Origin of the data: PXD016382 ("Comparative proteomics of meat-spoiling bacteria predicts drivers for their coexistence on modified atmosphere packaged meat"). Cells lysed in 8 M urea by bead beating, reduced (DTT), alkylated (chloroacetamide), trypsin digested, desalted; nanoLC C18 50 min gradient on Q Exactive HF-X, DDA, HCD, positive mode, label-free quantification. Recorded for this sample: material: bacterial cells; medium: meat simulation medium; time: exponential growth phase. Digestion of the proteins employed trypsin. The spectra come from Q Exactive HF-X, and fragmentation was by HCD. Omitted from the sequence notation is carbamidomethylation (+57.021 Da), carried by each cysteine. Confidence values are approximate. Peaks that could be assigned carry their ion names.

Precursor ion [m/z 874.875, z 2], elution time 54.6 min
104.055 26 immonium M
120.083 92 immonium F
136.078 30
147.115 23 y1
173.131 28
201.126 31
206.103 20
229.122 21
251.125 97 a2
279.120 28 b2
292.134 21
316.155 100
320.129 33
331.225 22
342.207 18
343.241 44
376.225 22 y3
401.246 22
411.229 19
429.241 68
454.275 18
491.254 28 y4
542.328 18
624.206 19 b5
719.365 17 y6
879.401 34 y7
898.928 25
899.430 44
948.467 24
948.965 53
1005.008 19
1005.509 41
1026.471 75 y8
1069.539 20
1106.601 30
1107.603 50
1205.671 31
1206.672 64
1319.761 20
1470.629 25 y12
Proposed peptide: MFDDDVFCDIDTQK
Estimated confidence: 0.99
Other possibilities: none
Theoretical neutral mass: 1747.7069 Da | Share of listed intensity explained: 34% | Order not fixed by the main ion series: M1-F2, D9-I10, T12-Q13
Probably co-isolated: SIDLIVSNTGYIQPVK, charge 2, m/z 874.00; its peaks: b2 201.126, b3 316.155, y3 343.241, b4 429.241, b5 542.328, y10 1106.601, y11 1205.671